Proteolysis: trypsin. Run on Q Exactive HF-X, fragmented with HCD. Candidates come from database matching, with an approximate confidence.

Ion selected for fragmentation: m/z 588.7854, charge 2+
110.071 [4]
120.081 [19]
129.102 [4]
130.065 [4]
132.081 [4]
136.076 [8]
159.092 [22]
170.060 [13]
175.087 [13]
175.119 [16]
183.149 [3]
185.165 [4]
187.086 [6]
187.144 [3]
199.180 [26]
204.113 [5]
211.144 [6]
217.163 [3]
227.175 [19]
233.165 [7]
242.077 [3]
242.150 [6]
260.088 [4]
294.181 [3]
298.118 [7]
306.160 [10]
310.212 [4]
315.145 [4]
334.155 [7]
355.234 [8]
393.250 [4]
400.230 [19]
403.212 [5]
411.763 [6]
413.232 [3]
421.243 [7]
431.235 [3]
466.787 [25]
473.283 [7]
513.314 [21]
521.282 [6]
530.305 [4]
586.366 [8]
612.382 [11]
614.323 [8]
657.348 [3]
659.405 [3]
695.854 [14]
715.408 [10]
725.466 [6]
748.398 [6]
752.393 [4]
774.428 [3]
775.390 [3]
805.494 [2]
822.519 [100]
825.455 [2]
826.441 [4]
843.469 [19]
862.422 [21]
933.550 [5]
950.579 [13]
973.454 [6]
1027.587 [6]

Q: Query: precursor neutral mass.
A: A neutral mass of 1175.556 Da follows from (m/z − 1.00728) × 2.

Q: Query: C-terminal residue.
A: It is arginine (R).

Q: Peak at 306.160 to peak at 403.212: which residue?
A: Delta = 97.052; match: proline (P) (residue mass 97.053).

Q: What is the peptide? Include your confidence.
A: WQSSVWPMR
Conf.: very strong
Other candidates: none

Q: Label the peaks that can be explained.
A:
175.12: y1
306.16: y2
403.21: y3
775.39: y6
862.42: y7
315.15: b2
973.45: y8-NH3
298.12: b2-NH3
159.09: Imm-W
Further peaks fit a co-eluting peptide: ILQPLVLGPAR (2+), giving b2 227.18, b3 355.23, y4 400.23, y5 513.31, y6 612.38, y7 725.47, y8 822.52, y9 950.58